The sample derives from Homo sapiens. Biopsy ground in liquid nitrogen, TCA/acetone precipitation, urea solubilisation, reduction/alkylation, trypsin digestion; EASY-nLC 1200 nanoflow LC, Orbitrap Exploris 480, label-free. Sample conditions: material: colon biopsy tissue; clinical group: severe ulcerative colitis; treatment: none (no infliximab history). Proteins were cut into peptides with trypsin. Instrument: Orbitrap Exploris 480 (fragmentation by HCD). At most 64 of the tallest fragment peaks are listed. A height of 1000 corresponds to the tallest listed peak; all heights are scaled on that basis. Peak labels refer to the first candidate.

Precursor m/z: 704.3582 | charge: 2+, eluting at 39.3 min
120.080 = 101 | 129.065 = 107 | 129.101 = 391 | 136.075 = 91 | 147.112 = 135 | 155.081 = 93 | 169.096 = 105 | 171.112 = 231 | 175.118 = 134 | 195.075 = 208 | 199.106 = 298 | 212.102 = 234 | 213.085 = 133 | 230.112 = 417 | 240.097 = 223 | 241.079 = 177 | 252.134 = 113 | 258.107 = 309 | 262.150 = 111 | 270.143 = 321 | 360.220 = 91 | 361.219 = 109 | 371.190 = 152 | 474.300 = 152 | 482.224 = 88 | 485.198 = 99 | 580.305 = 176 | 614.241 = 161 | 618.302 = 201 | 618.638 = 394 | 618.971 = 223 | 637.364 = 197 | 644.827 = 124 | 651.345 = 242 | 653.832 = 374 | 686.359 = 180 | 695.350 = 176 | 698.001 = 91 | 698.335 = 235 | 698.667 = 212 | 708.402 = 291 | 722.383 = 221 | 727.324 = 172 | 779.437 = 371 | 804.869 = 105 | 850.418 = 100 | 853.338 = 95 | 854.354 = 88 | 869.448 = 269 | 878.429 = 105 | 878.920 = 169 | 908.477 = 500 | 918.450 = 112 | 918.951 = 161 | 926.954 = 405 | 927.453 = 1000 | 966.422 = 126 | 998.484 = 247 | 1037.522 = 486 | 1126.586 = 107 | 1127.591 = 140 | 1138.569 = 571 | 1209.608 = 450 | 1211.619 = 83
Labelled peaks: 175.118 (y1 +R); 262.150 (y2 +S); 361.219 (y3 +V); 474.300 (y4 +L); 637.364 (y5 +Y); 708.402 (y6 +A); 779.437 (y7 +A); 908.477 (y8 +E); 1037.522 (y9 +E); 1138.569 (y10 +T); 1209.608 (y11 +A); 653.832 (y12++ +P); 199.106 (b2 +TP); 270.143 (b3 +A); 371.190 (b4 +T); 644.827 (y12-H2O++); 252.134 (b3-H2O); 482.224 (b5-H2O); 171.112 (a2); 695.350 (prec-H2O++); 136.075 (immonium Y)
Putative IDs:
1) TPATEEAAYLVSR, 99%
Modified residues: none; Molecular formula: C61H98N16O22; Intensity explained: 38%; Bonds covered: 12 of 12; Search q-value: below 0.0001; Source protein: 5-phosphohydroxy-L-lysine phospho-lyase (PHYKPL, Q8IUZ5); Location: 379-391; Taxon: Homo sapiens; Stretches of unproven order: none
Probable co-eluting peptide: QEPGSNEEIKEFAAGYNVK, charge 3, m/z 704.01; its peaks: 147.112 (y1); 258.107 (b2); 360.220 (y3); 580.305 (y5); 651.345 (y6); 722.383 (y7); 869.448 (y8); 998.484 (y9); 1126.586 (y10)